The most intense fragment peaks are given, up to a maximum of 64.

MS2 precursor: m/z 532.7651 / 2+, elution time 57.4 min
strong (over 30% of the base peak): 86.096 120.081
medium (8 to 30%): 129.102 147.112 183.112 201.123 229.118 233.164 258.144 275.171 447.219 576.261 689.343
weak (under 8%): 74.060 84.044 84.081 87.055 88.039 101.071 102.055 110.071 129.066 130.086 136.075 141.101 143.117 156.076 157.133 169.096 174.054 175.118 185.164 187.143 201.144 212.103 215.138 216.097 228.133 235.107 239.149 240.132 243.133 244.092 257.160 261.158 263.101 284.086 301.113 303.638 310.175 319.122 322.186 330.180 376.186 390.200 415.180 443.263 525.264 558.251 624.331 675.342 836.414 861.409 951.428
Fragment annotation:
147.112 → y1 +K
275.171 → y2 +Q
390.200 → y3 +D
447.219 → y4 +G
576.261 → y5 +E
689.343 → y6 +L
836.414 → y7 +F
229.118 → b2 +LD
376.186 → b3 +F
129.102 → y1-H2O
130.086 → y1-NH3
257.160 → y2-H2O
258.144 → y2-NH3
558.251 → y5-H2O
201.123 → a2
215.138 → internal-LE-CO
216.097 → internal-DQ-CO
233.164 → internal-FL-CO
235.107 → internal-DF-CO
243.133 → internal-LE
244.092 → internal-DQ
261.158 → internal-FL
263.101 → internal-DF
301.113 → internal-GDQ
415.180 → internal-LEGD
84.044 → imm. E-H2O
84.081 → imm. K-NH3
86.096 → imm. L/I
88.039 → imm. D
101.071 → imm. Q
102.055 → imm. E
120.081 → imm. F
Ranked matches:
1) LDFLEGDQK: very high, 99%
Chemical formula: C47H73N11O17
Precursor mass error: -2.8 ppm
Bond coverage: 7 of 8
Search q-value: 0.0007
Measured neutral mass: 1063.516 Da

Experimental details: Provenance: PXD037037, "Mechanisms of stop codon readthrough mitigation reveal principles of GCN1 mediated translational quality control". Organisms in this study: Caenorhabditis elegans and Homo sapiens. Digestion of the proteins employed trypsin. Data were collected with HCD fragmentation on Q Exactive HF.